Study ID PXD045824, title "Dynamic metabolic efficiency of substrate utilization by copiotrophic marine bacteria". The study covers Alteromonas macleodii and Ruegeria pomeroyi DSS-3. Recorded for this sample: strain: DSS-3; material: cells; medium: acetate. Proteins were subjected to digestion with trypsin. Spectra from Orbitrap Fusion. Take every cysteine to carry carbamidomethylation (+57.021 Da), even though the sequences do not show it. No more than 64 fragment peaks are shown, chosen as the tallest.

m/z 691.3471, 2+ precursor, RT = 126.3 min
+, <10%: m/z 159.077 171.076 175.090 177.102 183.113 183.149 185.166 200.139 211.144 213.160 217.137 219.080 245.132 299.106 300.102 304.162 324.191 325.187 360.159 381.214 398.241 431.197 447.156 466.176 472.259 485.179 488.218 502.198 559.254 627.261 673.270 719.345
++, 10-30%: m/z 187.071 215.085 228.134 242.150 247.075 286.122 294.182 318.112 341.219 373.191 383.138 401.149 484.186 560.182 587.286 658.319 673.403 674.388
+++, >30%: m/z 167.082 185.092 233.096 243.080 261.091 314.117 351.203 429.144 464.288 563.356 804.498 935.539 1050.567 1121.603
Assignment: EMADMLQVIGFK [0.99]
Modified residues: none; Elemental formula: C61H100N14O18S2; Precursor mass error: +1.1 ppm; Protein match: Glycine dehydrogenase (decarboxylating) (gcvP, Q5LLG8); Organism: Ruegeria pomeroyi; Precursor neutral mass: 1380.680 Da
Fragment ions: 159.077 is AD-CO internal; 185.166 is VI-CO internal; 187.071 is AD internal; 200.139 is QV-CO internal; 213.160 is VI internal; 217.137 is ML-CO internal; 219.080 is DM-CO internal; 228.134 is QV internal; 233.096 is a2; 242.150 is LQ internal; 243.080 is b2-H2O; 245.132 is ML internal; 247.075 is DM internal; 261.091 is b2; 294.182 is y2; 314.117 is b3-H2O; 318.112 is MAD internal; 341.219 is LQV internal; 351.203 is y3; 360.159 is DML internal; 373.191 is MLQ internal; 398.241 is QVIG internal; 429.144 is b4-H2O; 431.197 is ADML internal; 447.156 is b4; 464.288 is y4; 472.259 is MLQV internal; 488.218 is DMLQ internal; 560.182 is b5-H2O; 563.356 is y5; 673.270 is b6-H2O; 674.388 is y6-NH3; 804.498 is y7; 935.539 is y8; 1050.567 is y9; 1121.603 is y10